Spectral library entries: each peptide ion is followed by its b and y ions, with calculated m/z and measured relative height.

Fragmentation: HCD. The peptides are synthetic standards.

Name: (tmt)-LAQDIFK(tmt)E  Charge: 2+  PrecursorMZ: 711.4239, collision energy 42
[343.254,570] "b1";[414.291,330] "b2";[505.318,260] "y2"
[542.350,130] "b3";[637.897,60] "b7²⁺";[652.387,340] "y3"
[657.377,1000] "b4";[765.471,240] "y4";[770.461,240] "b5"
[880.498,110] "y5";[917.529,150] "b6";[1008.556,60] "y6"
[1079.593,140] "y7"

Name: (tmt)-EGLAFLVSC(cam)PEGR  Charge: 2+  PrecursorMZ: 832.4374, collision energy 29
[175.119,180] "y1";[232.140,1000] "y2";[359.213,630] "b1"
[416.234,170] "b2";[458.236,440] "y4";[529.318,840] "b3"
[600.355,790] "b4";[618.266,140] "y5";[705.298,580] "y6"
[747.424,520] "b5";[804.367,510] "y7";[860.508,890] "b6"
[917.451,480] "y8";[959.576,850] "b7";[1046.608,350] "b8"
[1064.519,580] "y9";[1135.556,960] "y10";[1206.639,290] "b9"
[1248.641,170] "y11";[1305.662,830] "y12";[1432.734,530] "b11"

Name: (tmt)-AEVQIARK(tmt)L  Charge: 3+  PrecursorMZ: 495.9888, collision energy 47
[132.102,10] "y1";[301.207,240] "b1";[358.753,20] "y4²⁺"
[430.250,1000] "b2";[479.324,10] "y6²⁺";[489.360,220] "y2"
[499.303,30] "b7²⁺";[528.858,60] "y7²⁺";[529.318,500] "b3"
[593.379,30] "y8²⁺";[657.377,420] "b4";[716.498,40] "y4"
[770.461,70] "b5";[829.582,20] "y5";[841.498,50] "b6"
[957.641,30] "y6";[997.599,20] "b7"

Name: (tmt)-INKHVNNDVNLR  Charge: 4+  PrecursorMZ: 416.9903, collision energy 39
[175.119,1000] "y1";[288.203,197] "y2";[293.200,33] "b3²⁺"
[361.729,279] "b4²⁺";[402.246,885] "y3";[411.263,131] "b5²⁺"
[468.285,213] "b6²⁺";[501.314,115] "y4";[525.306,180] "b7²⁺"
[582.820,246] "b8²⁺";[585.392,115] "b3";[632.354,115] "b9²⁺"
[722.451,82] "b4"

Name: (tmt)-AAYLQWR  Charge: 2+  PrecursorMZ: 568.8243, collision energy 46
[175.119,740] "y1";[301.207,380] "b1";[361.198,90] "y2"
[372.244,860] "b2";[489.257,30] "y3";[535.308,1000] "b3"
[602.341,50] "y4";[648.392,230] "b4";[765.404,40] "y5"
[776.450,50] "b5";[836.441,40] "y6"

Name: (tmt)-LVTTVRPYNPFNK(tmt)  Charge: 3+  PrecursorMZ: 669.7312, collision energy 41
[343.254,810] "b1";[367.724,90] "y4²⁺";[376.276,420] "y1"
[424.745,10] "y5²⁺";[442.323,460] "b2";[450.297,190] "b6²⁺"
[490.319,630] "y2";[498.824,20] "b7²⁺";[543.370,300] "b3"
[554.803,30] "y7²⁺";[632.854,40] "y8²⁺";[637.387,440] "y3"
[644.418,560] "b4";[682.388,40] "y9²⁺";[685.903,50] "b10²⁺"
[732.912,60] "y10²⁺";[734.440,1000] "y4";[743.486,270] "b5"
[759.438,60] "b11²⁺";[783.435,180] "y11²⁺";[816.459,90] "b12²⁺"
[832.970,290] "y12²⁺";[848.483,190] "y5";[899.588,50] "b6"
[1011.546,70] "y6";[1108.599,380] "y7";[1159.704,20] "b8"
[1264.700,20] "y8";[1273.747,80] "b9";[1363.768,20] "y9"
[1464.816,20] "y10";[1565.864,20] "y11";[1631.911,20] "b12"

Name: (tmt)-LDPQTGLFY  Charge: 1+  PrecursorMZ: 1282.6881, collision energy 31
[329.150,20] "y2";[343.254,90] "b1";[458.281,1000] "b2"
[555.334,30] "b3";[683.393,150] "b4";[784.440,90] "b5"
[825.414,80] "y7";[841.462,190] "b6";[954.546,240] "b7"
[1101.614,150] "b8"

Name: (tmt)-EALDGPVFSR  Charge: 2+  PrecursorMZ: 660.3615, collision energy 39
[175.119,250] "y1";[262.151,60] "y2";[359.213,280] "b1"
[409.219,40] "y3";[430.250,220] "b2";[508.288,10] "y4"
[543.334,110] "b3";[605.341,30] "y5";[658.361,550] "b4"
[662.362,1000] "y6";[715.382,310] "b5";[777.389,40] "y7"
[812.435,30] "b6";[890.473,30] "y8";[911.504,80] "b7"
[961.510,60] "y9";[1058.572,10] "b8";[1145.604,20] "b9"

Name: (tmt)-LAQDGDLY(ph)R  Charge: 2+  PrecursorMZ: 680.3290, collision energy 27
[175.119,210] "y1";[343.254,320] "b1";[414.291,170] "b2"
[418.149,30] "y2";[531.233,660] "y3";[542.350,100] "b3"
[646.260,20] "y4";[657.377,970] "b4";[703.281,1000] "y5"
[714.398,30] "b5";[818.308,80] "y6";[829.425,530] "b6"
[942.509,110] "b7";[946.367,20] "y7";[1017.404,190] "y8"
[1185.539,80] "b8"